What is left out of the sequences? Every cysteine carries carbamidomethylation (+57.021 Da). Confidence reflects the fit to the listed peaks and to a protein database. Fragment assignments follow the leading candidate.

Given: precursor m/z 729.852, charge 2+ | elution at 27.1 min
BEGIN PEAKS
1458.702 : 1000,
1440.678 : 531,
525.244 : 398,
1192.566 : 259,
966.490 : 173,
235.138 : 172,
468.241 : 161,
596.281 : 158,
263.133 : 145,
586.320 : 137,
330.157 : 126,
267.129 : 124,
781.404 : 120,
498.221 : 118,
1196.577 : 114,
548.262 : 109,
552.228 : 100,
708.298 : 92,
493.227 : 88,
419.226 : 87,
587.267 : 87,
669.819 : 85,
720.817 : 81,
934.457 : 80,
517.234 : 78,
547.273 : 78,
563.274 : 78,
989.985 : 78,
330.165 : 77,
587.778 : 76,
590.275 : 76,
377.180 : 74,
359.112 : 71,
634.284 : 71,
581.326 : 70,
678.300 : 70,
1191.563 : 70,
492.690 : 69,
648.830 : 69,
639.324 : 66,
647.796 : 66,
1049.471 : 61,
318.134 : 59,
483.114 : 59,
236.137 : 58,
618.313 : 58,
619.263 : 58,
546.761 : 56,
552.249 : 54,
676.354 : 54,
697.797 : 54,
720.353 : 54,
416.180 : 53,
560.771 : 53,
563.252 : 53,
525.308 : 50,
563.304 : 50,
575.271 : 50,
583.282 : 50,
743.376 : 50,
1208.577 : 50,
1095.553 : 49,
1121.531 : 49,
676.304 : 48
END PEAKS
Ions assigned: 1458.702 -> precursor; 966.490 -> y9; 468.241 -> y4; 263.133 -> b2; 781.404 -> y7; 1196.577 -> y11; 548.262 -> y10^2; 493.227 -> b4; 590.275 -> y11-NH3^2; 581.326 -> y5; 678.300 -> b6; 639.324 -> y12-H2O^2; 563.304 -> y5-H2O
Peptide matches:
* YVTENAEAIYGTK (0.99)
Chemical formula: C65H99N15O23 | Explained intensity: 32% | Bonds covered: 6 of 12

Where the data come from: Proteolysis: trypsin.